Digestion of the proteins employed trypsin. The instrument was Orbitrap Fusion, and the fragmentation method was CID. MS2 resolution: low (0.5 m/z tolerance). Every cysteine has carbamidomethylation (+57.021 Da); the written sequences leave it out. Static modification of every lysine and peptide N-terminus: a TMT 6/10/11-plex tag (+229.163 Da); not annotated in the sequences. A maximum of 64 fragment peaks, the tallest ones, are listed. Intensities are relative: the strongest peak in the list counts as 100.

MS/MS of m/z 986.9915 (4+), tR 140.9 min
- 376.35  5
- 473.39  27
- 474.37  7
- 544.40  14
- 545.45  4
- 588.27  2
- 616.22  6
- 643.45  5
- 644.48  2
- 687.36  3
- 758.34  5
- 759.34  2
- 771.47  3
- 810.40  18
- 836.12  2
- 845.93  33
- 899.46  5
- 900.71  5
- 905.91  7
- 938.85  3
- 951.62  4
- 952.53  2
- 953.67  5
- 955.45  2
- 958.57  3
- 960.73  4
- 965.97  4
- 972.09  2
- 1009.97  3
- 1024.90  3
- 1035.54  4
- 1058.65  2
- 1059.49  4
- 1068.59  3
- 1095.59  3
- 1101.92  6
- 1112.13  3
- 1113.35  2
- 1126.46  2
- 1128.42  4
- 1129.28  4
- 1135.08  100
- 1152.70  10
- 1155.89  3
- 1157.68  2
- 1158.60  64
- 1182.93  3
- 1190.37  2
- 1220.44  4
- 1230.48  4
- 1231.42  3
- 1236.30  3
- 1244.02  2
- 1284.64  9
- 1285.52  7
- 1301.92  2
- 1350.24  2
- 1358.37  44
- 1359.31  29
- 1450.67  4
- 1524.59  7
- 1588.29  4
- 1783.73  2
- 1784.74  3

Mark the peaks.
376.35 -> y1+; 473.39 -> y2+; 474.37 -> y2+ 13C; 544.40 -> y3+; 545.45 -> y3+ 13C; 643.45 -> y4+; 644.48 -> y4+ 13C; 771.47 -> y5+; 810.40 -> b11++; 845.93 -> b12++; 899.46 -> y7+; 951.62 -> b14++; 958.57 -> b7+; 1068.59 -> b16++; 1112.13 -> b17++; 1284.64 -> b20++; 1358.37 -> b21++

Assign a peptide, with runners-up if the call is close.
- DAPWTASSSEKAPDM(+15.99)SSSEEFPSFGAQVAPK 99%

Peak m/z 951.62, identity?
m/z 951.62 is due to b14++, that is, the first 14 residues (DAPWTASSSEKAPD), charge 2+.